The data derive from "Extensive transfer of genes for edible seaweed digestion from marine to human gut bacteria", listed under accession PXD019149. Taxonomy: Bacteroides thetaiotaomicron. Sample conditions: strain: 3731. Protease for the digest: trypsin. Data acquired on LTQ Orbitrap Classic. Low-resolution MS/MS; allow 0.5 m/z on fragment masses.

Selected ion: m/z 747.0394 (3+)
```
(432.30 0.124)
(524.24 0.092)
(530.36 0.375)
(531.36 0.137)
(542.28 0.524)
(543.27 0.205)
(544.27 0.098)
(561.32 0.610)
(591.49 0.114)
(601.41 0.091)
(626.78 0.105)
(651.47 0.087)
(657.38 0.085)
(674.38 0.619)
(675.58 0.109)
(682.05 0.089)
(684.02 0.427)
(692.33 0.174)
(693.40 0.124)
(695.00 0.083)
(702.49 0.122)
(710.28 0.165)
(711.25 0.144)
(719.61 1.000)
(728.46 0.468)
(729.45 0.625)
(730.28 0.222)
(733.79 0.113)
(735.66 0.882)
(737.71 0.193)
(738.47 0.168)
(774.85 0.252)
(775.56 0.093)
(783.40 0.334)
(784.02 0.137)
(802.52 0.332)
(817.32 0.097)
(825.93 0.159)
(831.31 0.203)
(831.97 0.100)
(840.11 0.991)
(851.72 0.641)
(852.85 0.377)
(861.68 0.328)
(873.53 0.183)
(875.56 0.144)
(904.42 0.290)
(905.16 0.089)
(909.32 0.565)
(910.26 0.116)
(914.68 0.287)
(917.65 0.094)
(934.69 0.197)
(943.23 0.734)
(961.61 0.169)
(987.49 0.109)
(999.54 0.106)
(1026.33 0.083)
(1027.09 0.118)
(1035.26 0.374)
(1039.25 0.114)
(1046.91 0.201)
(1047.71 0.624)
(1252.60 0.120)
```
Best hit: VAALYADFSKDANAQIENGNK
Estimated confidence: 99%
Could also be: nothing close
Modifications: none; Chemical formula: C97H151N27O34; Theoretical neutral mass: 2238.0917 Da; Error: +2.1 ppm; Share of listed intensity explained: 44%; Bond coverage: 15 of 20; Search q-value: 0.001; Measured neutral mass: 2238.096 Da
Assigned peaks: y4 (432.30), y5 (561.32), b11^2 (591.49), b12^2 (626.78), y12^2 (651.47), y6-17 (657.38), y6 (674.38), y6 isotope (675.58), b13^2 (684.02), y13^2 (695.00), b14^2 (719.61), b15^2 (783.40), y7 (802.52), y15^2 (825.93), b16^2 (840.11), y16^2 (861.68), y8 (873.53), b17^2 (904.42), y17^2 (943.23), b18^2 (961.61), y9 (987.49), y18^2 (999.54), y19^2 (1035.26), b12 (1252.60)